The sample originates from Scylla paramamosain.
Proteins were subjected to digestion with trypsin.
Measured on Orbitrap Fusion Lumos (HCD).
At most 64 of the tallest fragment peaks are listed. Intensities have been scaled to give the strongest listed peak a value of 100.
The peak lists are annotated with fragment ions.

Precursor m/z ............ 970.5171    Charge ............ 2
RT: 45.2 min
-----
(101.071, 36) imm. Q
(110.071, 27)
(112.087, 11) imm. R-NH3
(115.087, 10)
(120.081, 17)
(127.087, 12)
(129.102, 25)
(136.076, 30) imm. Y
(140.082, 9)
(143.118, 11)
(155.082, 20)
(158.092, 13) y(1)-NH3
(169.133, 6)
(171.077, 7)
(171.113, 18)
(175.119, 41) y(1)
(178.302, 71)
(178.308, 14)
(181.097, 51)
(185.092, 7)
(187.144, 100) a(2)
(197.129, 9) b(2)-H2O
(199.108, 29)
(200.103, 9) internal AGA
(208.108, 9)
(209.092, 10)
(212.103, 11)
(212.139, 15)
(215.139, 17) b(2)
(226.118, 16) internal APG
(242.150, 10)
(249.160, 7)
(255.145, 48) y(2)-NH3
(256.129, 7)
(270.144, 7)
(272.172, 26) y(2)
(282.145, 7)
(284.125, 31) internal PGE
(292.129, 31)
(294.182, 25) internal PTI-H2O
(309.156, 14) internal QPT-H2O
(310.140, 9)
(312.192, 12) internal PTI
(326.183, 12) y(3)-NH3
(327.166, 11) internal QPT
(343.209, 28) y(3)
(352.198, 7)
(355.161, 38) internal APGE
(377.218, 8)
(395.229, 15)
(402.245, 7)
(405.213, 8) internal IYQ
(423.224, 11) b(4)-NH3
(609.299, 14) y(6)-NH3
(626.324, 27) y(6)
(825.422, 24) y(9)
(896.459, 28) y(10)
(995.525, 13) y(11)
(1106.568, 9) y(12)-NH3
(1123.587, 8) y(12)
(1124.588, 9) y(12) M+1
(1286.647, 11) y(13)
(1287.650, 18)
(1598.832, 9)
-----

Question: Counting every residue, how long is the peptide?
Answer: Residues: 19.

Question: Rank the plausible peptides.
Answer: TIQPTIYQVAGAAPGEAPR
Estimated confidence: almost certain

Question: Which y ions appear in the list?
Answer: y1, y2, y3, y6, y9, y10, y11, y12 and y13.

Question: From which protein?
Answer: Uncharacterized protein (O3P69_020269, A0AAW0TKJ5), residues 334 to 352 (other genes whose proteins hold it: 1).

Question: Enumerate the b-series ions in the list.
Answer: b2.